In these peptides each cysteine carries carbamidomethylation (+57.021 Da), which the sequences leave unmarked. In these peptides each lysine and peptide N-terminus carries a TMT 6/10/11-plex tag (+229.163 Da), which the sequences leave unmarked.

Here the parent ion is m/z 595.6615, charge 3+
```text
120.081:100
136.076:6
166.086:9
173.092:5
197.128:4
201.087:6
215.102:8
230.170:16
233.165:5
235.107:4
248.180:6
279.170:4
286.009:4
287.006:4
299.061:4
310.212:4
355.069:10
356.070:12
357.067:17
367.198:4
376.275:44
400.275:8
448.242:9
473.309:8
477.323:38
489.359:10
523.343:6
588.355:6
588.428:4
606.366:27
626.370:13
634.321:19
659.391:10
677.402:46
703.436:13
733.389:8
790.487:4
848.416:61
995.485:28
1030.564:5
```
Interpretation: SMWVDFIAETK
Est. probability: 99%
Modified residues: only the fixed ones | Molecular formula: C77[13C]8H131N15[15N]2O22S | Precursor error: +2.4 ppm | Explained intensity: 73% | Cleavages seen: 9 of 10 | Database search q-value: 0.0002 | Source protein: Periplasmic chaperone PpiD (DQK91_00200, A0A6P1ZM27) | Protein's organism: Oceanidesulfovibrio marinus | Precursor neutral mass: 1783.963 Da
Fragment ions: [(376.275, "y1"), (477.323, "y2"), (606.366, "y3"), (677.402, "y4"), (790.487, "y5"), (448.242, "b2"), (634.321, "b3"), (733.389, "b4"), (848.416, "b5"), (995.485, "b6"), (588.355, "y3-18"), (659.391, "y4-18"), (173.092, "int AE-28"), (201.087, "int AE"), (215.102, "int VD"), (120.081, "immonium F"), (230.170, "intact tag")]

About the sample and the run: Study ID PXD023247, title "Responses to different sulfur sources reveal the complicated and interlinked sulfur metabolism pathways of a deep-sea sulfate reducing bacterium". The sample material stems from Oceanidesulfovibrio marinus. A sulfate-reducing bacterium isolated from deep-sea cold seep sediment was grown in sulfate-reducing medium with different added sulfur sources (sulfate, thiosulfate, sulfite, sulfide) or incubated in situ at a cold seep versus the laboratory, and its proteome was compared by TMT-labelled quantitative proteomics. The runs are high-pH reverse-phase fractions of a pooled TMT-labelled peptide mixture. Recorded for this sample: run type: fraction series; strain: CS1; material: cells. Protease for the digest: trypsin. Spectra were recorded on Q Exactive Plus using HCD fragmentation.